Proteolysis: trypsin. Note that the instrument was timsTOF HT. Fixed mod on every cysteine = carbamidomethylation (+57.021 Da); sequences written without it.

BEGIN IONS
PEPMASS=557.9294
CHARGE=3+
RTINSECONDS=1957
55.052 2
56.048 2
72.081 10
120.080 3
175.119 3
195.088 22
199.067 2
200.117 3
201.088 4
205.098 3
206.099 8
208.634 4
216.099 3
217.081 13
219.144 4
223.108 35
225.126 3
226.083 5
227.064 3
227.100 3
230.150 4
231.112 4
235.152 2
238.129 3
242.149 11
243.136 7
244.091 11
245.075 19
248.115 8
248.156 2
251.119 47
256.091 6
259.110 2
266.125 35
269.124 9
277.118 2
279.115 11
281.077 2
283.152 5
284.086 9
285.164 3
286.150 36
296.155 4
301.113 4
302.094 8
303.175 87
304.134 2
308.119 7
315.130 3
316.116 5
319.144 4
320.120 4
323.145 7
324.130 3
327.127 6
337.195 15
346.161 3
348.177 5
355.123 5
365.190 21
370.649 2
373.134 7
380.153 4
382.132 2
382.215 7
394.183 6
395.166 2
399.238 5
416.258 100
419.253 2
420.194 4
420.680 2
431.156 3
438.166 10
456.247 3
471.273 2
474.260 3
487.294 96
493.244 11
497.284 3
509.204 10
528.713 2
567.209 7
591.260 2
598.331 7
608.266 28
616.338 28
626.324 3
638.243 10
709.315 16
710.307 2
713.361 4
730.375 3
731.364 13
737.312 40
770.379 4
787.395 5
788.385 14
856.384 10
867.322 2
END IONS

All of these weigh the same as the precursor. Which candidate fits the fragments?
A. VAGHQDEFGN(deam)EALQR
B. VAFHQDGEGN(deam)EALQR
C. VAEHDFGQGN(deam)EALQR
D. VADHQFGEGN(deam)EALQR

Choose A, VAGHQDEFGN(deam)EALQR.

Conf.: high, 99%
Peak assignments: 72.081 -> imm. V; 120.080 -> imm. F; 175.119 -> y1; 195.088 -> GH internal; 200.117 -> y3-NH3 2+; 205.098 -> FG internal; 208.634 -> y3 2+; 217.081 -> DE-CO internal; 227.064 -> DE-H2O internal; 238.129 -> HQ-CO internal; 242.149 -> LQ internal; 244.091 -> QD internal; 245.075 -> DE internal; 266.125 -> HQ internal; 277.118 -> EF internal; 284.086 -> GN(deam)E-H2O internal; 285.164 -> y2-H2O; 286.150 -> y2-NH3; 302.094 -> GN(deam)E internal; 303.175 -> y2; 320.120 -> FGN(deam) internal; 323.145 -> GHQ internal; 337.195 -> a4; 355.123 -> QDE-H2O internal; 365.190 -> b4; 373.134 -> QDE internal; 394.183 -> AGHQ internal; 399.238 -> y3-NH3; 416.258 -> y3; 487.294 -> y4; 493.244 -> b5; 528.713 -> b10 2+; 598.331 -> y5-H2O; 608.266 -> b6; 616.338 -> y5; 713.361 -> y6-H2O; 731.364 -> y6; 737.312 -> b7; 770.379 -> y7-H2O; 788.385 -> y7